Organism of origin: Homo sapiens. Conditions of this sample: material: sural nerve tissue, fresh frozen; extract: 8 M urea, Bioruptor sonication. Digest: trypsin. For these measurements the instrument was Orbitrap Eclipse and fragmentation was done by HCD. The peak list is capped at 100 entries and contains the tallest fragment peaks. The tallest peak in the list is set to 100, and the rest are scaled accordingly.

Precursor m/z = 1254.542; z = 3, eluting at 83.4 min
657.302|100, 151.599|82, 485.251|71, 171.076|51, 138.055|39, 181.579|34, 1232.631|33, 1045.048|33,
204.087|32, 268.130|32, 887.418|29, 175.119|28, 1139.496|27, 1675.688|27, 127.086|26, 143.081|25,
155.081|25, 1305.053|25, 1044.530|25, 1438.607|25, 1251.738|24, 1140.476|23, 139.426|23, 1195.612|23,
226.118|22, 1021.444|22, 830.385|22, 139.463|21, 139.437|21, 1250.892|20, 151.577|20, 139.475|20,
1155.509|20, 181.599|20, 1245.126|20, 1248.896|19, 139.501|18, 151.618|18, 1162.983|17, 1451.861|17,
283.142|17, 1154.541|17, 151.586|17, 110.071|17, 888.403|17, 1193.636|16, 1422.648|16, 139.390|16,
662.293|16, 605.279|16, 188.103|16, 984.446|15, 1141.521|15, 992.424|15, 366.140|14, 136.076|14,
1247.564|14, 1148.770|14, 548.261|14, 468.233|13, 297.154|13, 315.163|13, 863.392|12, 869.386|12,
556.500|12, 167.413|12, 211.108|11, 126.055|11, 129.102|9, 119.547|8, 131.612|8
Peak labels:
- y1 +R, 175.119
- y3 +FY, 485.251
- y5 +GD, 657.302
- y8 +GYD, 992.424
- y9 +F, 1139.496
- y15, 1675.688
- y19 2+, 1021.444
- y22 2+ +P[+15.9949]P[+15.9949]G, 1162.983
- b2 +GP, 155.081
- b3 +Q, 283.142
- b6 +GHQ, 605.279
- b7 +G, 662.293
- b9 +PA, 830.385
- b10 +G, 887.418
- b11 +P, 984.446
- b13 +P[+15.9949]G, 1154.541
- y3-NH3, 468.233
- b10-H2O, 869.386
- a2, 127.086
- int GPA, 226.118
- int GPP[+15.9949], 268.130
- int PQGHQ, 548.261
- imm(H), 110.071
- imm(Y), 136.076
Proposed peptide: GPQGHQGPAGPP[+15.9949]GP[+15.9949]P[+15.9949]GP[+15.9949]P[+15.9949]GPP[+15.9949]GVSGGGYDFGYDGDFYR, speculative, 25%; else GPQGHQGPAGPP[+15.9949]GP[+15.9949]P[+15.9949]GPP[+15.9949]GP[+15.9949]P[+15.9949]GVSGGGYDFGYDGDFYR, speculative, 10%
Observed mass: 3760.604 Da